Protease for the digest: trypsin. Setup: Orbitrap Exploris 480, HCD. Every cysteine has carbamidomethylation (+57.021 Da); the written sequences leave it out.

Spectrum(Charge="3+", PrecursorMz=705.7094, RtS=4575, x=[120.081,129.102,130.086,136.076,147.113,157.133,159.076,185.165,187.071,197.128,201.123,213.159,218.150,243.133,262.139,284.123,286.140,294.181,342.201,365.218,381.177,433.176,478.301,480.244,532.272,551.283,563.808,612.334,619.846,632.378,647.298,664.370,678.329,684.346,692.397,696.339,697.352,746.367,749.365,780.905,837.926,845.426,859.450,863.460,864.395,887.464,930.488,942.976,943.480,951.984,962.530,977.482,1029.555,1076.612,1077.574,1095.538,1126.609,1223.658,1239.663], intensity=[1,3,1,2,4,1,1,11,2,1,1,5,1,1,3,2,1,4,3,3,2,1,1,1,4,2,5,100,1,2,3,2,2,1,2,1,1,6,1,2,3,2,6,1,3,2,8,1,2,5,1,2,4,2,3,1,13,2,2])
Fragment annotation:
  147.113 y1 +K
  218.150 y2 +A
  365.218 y3 +F
  632.378 y6 +PAV
  1076.612 y10
  1239.663 y11 +Y
  780.905 y14++ +GTY
  837.926 y15++ +N
  887.464 y16++ +V
  951.984 y17++ +E
  213.159 b2 +VI
  342.201 b3 +E
  612.334 b6 +VNG
  129.102 y1-H2O
  130.086 y1-NH3
  201.123 y2-NH3
  942.976 y17-H2O++
  185.165 a2
  159.076 int(GT)
  243.133 int(IE)
  120.081 imm. F
  136.076 imm. Y
  943.480 y17-H2O++ 13C
Best match: VIEVNGTYYSTQKPAVFAK
Estimated confidence: very high, 99%
Molecular formula: C98H151N23O29
Observed mass: 2114.106 Da
Likely also present: ADPPVAIVDGNVDK (2+, m/z 705.37): b2 187.071, y2 262.139, b3 284.123, b4 381.177, b5 480.244, y5 532.272, b6 551.283, y6 647.298, b7 664.370, y7 746.367, y8 859.450, y9 930.488, y10 1029.555, y11 1126.609, y12 1223.658